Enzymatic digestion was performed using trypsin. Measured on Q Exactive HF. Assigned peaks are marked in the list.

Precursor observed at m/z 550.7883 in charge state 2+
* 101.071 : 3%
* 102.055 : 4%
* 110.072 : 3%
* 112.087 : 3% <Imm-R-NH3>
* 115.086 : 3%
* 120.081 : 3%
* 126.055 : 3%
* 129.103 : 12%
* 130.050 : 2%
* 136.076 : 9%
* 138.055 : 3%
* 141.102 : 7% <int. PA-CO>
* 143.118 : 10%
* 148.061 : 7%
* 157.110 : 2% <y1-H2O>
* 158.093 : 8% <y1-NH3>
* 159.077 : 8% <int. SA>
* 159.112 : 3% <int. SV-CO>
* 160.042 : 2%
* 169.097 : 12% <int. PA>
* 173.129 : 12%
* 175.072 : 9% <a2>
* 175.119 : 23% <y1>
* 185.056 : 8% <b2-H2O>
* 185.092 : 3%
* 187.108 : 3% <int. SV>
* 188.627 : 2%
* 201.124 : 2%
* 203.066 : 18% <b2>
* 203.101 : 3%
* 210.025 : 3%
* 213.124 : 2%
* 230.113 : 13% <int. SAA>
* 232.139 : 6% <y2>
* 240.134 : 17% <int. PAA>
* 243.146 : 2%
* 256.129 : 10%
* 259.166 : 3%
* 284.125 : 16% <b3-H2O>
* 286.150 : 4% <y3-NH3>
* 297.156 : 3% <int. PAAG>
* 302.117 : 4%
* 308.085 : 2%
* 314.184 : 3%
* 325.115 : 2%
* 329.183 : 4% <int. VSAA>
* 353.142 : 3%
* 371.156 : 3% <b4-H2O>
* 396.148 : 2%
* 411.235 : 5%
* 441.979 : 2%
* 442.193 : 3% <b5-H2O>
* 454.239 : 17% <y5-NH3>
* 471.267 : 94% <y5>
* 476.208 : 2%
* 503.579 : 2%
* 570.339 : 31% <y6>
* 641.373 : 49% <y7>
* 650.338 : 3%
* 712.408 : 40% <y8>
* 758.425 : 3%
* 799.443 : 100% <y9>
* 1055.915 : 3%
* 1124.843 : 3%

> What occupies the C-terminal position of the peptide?
Arginine [R].

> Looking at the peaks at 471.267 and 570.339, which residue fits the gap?
Measured gap 99.072 versus residue mass 99.068: a match to valine (V).

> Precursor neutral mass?
1099.562 Da, where the mass equals 2 times (m/z − 1.00728).

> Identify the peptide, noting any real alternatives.
1) DSVSAAVPAAGR (high, 99%)

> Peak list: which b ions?
b2.

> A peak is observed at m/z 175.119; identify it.
The peak at m/z 175.119 is the ion y1, which here means the last residue (R), charge 1+.